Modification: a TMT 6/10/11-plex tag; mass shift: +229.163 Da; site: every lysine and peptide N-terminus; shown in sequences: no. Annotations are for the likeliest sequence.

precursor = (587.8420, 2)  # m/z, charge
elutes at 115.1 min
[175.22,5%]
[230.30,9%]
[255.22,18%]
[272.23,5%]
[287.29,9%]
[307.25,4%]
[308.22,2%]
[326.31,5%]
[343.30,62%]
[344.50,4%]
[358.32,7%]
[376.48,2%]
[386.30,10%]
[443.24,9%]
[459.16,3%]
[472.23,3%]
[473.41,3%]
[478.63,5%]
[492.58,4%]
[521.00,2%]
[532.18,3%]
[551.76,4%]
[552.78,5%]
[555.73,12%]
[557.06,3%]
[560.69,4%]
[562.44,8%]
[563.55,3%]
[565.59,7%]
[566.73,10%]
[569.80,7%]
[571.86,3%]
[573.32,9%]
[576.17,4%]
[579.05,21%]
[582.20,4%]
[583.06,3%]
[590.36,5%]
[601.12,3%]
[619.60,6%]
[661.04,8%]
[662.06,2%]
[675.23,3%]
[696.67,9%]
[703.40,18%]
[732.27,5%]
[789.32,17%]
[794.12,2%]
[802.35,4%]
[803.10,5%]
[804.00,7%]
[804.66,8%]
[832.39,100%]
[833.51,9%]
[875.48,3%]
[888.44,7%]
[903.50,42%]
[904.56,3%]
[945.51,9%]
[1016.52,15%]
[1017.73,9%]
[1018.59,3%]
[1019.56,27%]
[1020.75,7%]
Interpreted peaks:
- 175.22: y1+
- 255.22: y2-NH3+
- 272.23: y2+
- 287.29: b1+
- 343.30: y3+
- 358.32: a2+
- 386.30: b2+
- 443.24: b3+
- 472.23: y4+
- 579.05: precursor-H2O++
- 590.36: b4+
- 703.40: b5+
- 732.27: y6+
- 789.32: y7+
- 832.39: b6+
- 833.51: b6+ isotope
- 888.44: y8+
- 903.50: b7+
- 904.56: b7+ isotope
Possible peptides:
#1 GVGFLEAPR (prob. 99%)
Calculated mass: 1173.6709 Da | Precursor error: -1.2 ppm | Share of listed intensity explained: 58% | Backbone bonds with an ion: 8 of 8 | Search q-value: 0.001 | Observed mass: 1173.669 Da

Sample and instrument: Cleavage enzyme: trypsin. The spectra come from Orbitrap Fusion Lumos, and fragmentation was by CID. Expect fragment mass errors of up to 0.5 m/z.